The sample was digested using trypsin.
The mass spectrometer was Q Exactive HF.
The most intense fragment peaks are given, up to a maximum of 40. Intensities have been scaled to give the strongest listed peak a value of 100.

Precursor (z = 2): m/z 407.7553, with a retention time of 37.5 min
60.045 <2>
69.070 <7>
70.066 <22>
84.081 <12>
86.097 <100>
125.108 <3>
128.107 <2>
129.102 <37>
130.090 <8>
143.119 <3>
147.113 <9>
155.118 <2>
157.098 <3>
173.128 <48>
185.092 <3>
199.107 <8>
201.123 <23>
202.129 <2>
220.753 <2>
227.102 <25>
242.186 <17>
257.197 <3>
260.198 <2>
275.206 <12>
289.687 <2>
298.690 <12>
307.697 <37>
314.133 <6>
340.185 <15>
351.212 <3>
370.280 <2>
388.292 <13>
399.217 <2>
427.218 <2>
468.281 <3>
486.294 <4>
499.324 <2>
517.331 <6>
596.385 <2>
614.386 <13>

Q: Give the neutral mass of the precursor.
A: The calculation (m/z − 1.00728) × 2 returns 813.496 Da.

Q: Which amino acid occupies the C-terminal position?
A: The residue is lysine (K).

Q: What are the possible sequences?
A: ISPELKK
Assignment confidence: 99%

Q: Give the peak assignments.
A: 60.045: immonium S; 70.066: immonium P; 84.081: immonium K-NH3; 86.097: immonium L/I; 129.102: y1-H2O; 147.113: y1; 157.098: int. SP-CO; 173.128: a2; 185.092: int. SP; 199.107: int. PE-CO; 201.123: b2; 202.129: b2 iso1; 227.102: int. PE; 242.186: int. LK; 257.197: y2-H2O; 275.206: y2; 298.690: y5-H2O++; 307.697: y5++; 314.133: int. SPE; 340.185: int. PEL; 351.212: y6++; 370.280: y3-H2O; 388.292: y3; 427.218: b4; 468.281: int. PELK; 499.324: y4-H2O; 517.331: y4; 614.386: y5

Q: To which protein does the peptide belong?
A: APH domain protein (SPRM200_1715, A0A2U3RWV2, Streptococcus pneumoniae), residues 6 to 12 (other genes whose proteins hold it: 3).

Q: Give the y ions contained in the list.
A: y1, y2, y3, y4, y5 and y6.

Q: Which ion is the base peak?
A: The signal at m/z 86.097 is annotated immonium L/I: the immonium ion of leucine or isoleucine.

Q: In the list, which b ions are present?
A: b2 and b4.